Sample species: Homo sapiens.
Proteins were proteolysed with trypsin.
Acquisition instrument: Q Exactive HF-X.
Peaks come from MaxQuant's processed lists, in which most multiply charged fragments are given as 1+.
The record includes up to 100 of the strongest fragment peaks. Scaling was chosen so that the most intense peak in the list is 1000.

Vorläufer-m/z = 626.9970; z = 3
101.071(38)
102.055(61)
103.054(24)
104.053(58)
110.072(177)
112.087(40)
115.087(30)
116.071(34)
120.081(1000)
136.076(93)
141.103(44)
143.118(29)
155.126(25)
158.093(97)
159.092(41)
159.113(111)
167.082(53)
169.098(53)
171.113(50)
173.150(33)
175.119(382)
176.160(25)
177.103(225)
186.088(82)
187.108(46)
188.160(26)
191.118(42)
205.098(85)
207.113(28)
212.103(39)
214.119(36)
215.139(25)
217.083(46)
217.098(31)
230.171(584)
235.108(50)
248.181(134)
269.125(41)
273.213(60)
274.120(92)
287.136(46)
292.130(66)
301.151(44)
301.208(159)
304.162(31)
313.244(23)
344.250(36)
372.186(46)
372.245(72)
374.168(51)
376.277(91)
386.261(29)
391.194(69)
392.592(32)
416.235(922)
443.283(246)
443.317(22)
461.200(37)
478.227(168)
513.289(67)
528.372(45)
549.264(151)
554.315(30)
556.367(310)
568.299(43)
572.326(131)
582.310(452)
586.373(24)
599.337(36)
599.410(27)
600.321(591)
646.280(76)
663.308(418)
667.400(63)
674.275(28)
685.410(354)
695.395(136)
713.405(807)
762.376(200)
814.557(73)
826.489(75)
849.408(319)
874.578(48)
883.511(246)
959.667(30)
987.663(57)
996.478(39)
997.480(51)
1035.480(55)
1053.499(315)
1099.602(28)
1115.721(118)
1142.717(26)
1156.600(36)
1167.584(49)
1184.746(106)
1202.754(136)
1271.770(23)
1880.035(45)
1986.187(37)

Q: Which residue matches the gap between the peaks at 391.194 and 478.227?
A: Here the gap is 87.033, a match for serine (S) with its residue mass of 87.032.

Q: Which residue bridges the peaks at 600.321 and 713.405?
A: The separation is 113.084, consistent with leucine or isoleucine (L/I) at residue mass 113.084.

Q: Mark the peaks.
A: 175.119 y1 +R | 304.162 y2 +E | 391.194 y3 +S | 478.227 y4 +S | 549.264 y5 +A | 663.308 y6 +N | 762.376 y7 +V | 849.408 y8 +S | 996.478 y9 +F | 1053.499 y10 +G | 301.208 b1 +[+229.1629]-A | 416.235 b2 +D | 513.289 b3 +P | 600.321 b4 +S | 713.405 b5 +L | 826.489 b6 +L | 883.511 b7 +G | 158.093 y1-NH3 | 287.136 y2-NH3 | 374.168 y3-NH3 | 461.200 y4-NH3 | 646.280 y6-NH3 | 1035.480 y10-H2O | 582.310 b4-H2O | 695.395 b5-H2O | 1099.602 b9-H2O | 273.213 a1 | 572.326 a4 | 685.410 a5 | 143.118 LG-CO internal | 159.113 SV-CO internal | 169.098 SV-H2O internal | 171.113 LG internal | 177.103 GF-CO internal | 186.088 NA internal | 187.108 SV internal | 205.098 GF internal | 207.113 FS-CO internal | 214.119 VN internal | 217.083 SE internal | 217.098 FS-H2O internal | 235.108 FS internal | 274.120 GFS-H2O internal | 292.130 GFS internal | 301.151 SVN internal | 372.186 SVNA internal | 102.055 imm(E) | 112.087 imm(R-NH3) | 120.081 imm(F) | 230.171 intact tag

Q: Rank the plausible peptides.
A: [+229.1629]-ADPSLLGFSVNASSER (very high)

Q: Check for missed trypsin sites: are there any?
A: It has none.